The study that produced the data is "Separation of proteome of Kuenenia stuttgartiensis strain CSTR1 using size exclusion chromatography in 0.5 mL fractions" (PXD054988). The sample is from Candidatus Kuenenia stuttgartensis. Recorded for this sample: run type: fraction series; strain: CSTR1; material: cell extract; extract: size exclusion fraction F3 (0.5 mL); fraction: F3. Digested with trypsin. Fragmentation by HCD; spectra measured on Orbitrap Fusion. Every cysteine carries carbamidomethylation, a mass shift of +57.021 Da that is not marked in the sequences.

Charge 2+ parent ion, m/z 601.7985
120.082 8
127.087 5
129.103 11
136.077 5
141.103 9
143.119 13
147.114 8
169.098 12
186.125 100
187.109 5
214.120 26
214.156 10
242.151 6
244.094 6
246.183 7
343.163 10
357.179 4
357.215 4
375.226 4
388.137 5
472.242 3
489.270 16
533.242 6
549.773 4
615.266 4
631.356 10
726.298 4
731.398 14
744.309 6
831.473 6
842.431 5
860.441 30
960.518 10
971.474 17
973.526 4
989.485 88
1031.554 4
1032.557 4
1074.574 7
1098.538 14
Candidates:
- NVEEEINEVK (secure)
Modified residues: none
Formula: C50H83N13O21
Theoretical neutral mass: 1201.5826 Da
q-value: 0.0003
Source protein: Sec-independent protein translocase protein TatA (tatA, A0A2C9CLE5)
Protein positions: 45-54
Protein's organism: Kuenenia stuttgartiensis
Measured neutral mass: 1201.582 Da
Interpreted peaks: 147.114 -> y1+; 246.183 -> y2+; 375.226 -> y3+; 489.270 -> y4+; 731.398 -> y6+; 860.441 -> y7+; 989.485 -> y8+; 214.120 -> b2+; 343.163 -> b3+; 129.103 -> y1-H2O+; 357.215 -> y3-H2O+; 472.242 -> y4-NH3+; 842.431 -> y7-H2O+; 971.474 -> y8-H2O+; 186.125 -> a2+; 244.094 -> int(NE); 357.179 -> int(EIN); 388.137 -> int(EEE)